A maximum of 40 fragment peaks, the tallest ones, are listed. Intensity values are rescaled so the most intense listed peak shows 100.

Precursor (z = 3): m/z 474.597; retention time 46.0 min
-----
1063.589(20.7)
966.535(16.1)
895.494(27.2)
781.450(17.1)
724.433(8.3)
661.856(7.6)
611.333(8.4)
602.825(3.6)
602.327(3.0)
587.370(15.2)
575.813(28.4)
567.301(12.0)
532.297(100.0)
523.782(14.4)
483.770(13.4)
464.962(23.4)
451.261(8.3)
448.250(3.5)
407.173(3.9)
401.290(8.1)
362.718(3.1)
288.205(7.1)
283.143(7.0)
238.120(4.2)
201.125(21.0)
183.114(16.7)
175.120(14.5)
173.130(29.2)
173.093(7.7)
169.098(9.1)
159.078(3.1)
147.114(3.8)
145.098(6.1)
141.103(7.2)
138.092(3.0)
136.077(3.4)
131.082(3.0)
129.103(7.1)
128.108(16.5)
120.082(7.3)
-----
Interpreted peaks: 175.120 = y1, 288.205 = y2, 401.290 = y3, 587.370 = y4, 724.433 = y5, 362.718 = y5 2+, 781.450 = y6, 895.494 = y7, 448.250 = y7 2+, 966.535 = y8, 483.770 = y8 2+, 1063.589 = y9, 532.297 = y9 2+, 575.813 = y10 2+, 611.333 = y11 2+, 661.856 = y12 2+, 201.125 = b2, 523.782 = y9-NH3 2+, 567.301 = y10-NH3 2+, 602.327 = y11-H2O 2+, 602.825 = y11-NH3 2+, 183.114 = b2-H2O, 173.130 = a2, 131.082 = int(AS-CO), 141.103 = int(PA-CO), 145.098 = int(TA-CO), 159.078 = int(AS), 169.098 = int(PA), 173.093 = int(TA), 283.143 = int(PAN)
Shortlist: {"VTASPANGHWLLR": "almost certain, 99%"}
Modifications: none
Formula: C64H100N20O17
Theoretical neutral mass: 1420.7575 Da
Cleavages seen: 12 of 12
Source protein: Erythroid membrane-associated protein (ERMAP, Q96PL5)
Position in protein: 320-332
Organism: Homo sapiens
Observed mass: 1420.769 Da

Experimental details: organism=Homo sapiens. The peptides come from proteins digested with trypsin. Fragmented using HCD.